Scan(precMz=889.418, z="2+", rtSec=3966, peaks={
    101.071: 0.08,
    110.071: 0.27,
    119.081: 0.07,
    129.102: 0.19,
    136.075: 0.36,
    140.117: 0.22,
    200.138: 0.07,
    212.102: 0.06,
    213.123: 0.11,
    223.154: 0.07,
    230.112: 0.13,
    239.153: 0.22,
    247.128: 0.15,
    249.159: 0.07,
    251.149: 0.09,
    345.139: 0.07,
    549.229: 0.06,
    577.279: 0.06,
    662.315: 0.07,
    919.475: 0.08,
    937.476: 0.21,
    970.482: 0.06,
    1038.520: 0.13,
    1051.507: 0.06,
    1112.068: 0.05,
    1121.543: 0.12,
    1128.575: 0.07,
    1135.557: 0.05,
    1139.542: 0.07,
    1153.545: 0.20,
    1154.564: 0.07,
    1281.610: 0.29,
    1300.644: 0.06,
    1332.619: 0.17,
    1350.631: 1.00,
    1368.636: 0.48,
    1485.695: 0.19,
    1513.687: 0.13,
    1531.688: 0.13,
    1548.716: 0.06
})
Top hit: TQDGFKFLTDQSYID - firm
Molecular formula: C80H116N18O28
Calculated mass: 1776.8206 Da
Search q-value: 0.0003
Protein match: Hepatocyte growth factor receptor (MET, Q769I5)
Location: 223-237
Order not shown by the fragments: T1-Q2, G4-F5, K6-L8, I14-D15
Peak labels: b_12-H2O 1350.631, b_12 1368.636, Imm-Y 136.075, b_11 1281.610, b_8 937.476, b_10 1153.545, y_2 247.128, b_2 230.112, b_13-H2O 1513.687, b_9 1038.520, b_13 1531.688, Imm-Q 101.071, b_3 345.139, b_10^2 577.279, y_13 1548.716, b_5 549.229, b_2-H2O 212.102

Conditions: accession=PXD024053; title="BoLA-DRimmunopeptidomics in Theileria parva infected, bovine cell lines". In terms of species, the sample is from Bos taurus. The peptides were not produced by a protease digestion step.